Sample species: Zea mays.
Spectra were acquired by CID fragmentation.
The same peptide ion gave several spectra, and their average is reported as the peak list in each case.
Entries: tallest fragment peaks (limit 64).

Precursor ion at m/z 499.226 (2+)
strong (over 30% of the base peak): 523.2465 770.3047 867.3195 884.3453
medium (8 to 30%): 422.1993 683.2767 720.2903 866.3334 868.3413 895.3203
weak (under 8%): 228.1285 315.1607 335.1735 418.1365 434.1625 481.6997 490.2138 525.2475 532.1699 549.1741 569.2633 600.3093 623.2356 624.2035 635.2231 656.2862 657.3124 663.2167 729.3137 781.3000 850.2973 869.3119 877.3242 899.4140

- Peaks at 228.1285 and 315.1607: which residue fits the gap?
  The residue mass of serine (S) is 87.0320, which matches the gap of 87.0322.

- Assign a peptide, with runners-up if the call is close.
  LNSC(+57.02)TSMGK (very high)

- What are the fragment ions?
  b2 = 228.1285 | b3 = 315.1607 | y4 = 422.1993 | y8-NH3(2+) = 434.1625 | precursor-H2O(2+) = 490.2138 | y5 = 523.2465 | y6 = 683.2767 | y7 = 770.3047 | y8-H2O = 866.3334 | y8-NH3 = 867.3195 | y8 = 884.3453

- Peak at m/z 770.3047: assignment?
  The signal at m/z 770.3047 is annotated y7: the last 7 residues (SCTSMGK), charge 1+.